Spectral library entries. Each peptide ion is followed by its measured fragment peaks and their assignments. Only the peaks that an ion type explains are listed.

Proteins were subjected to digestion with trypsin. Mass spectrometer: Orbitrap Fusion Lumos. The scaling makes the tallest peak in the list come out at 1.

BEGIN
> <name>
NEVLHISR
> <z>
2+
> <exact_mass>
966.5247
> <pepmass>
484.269
102.0547[0.06] (imm. E)
110.0712[0.12] (imm. H)
175.1189[0.13] (y1)
201.1232[0.03] (internal IS)
216.0975[0.28] (a2)
223.1558[0.05] (internal LH-CO)
226.0816[0.13] (b2-H2O)
244.0923[0.53] (b2)
251.1496[0.10] (internal LH)
262.1504[0.14] (y2)
326.1336[0.05] (b3-NH3)
343.1605[0.25] (b3)
350.2178[0.04] (internal VLH)
375.2343[0.27] (y3)
475.7502[0.06] (precursor-NH3^2)
495.2692[0.03] (y4-NH3)
512.2924[1.00] (y4)
608.3511[0.03] (y5-NH3)
625.3766[0.99] (y5)
724.4448[0.67] (y6)
835.4740[0.11] (y7-H2O)
853.4860[0.11] (y7)
END
P(correct): 0.99

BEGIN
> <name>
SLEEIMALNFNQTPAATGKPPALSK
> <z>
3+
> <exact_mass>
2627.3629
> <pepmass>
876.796
129.1015[0.05] (y1-H2O)
173.1281[0.35] (a2)
201.1228[0.24] (b2)
203.0841[0.04] (internal MA)
228.1345[0.04] (internal LN)
234.1442[0.05] (y2)
241.0805[0.04] (internal EE-H2O)
243.1073[0.05] (internal NQ)
243.1338[0.04] (internal LE)
259.0916[0.23] (internal EE)
262.1180[0.07] (internal NF)
299.1700[0.04] (internal ALN)
312.1544[0.04] (b3-H2O)
330.1655[0.18] (b3)
347.2261[0.04] (y3)
354.1649[0.04] (internal LEE-H2O)
372.1765[0.10] (internal LEE)
379.2330[0.05] (internal PPAL)
441.1971[0.07] (b4-H2O)
459.2075[0.26] (b4)
504.2174[0.04] (internal NFNQ)
515.3155[0.05] (y5)
526.2961[0.15] (internal PAATGK)
569.3302[0.05] (y12^2)
572.2918[0.07] (b5)
594.3569[0.05] (y6-H2O)
612.3701[1.00] (y6)
797.4793[0.05] (y8)
898.5281[0.09] (y9)
969.5734[0.05] (y10)
1137.6597[0.69] (y12)
1238.7056[0.13] (y13)
END
P(correct): 0.99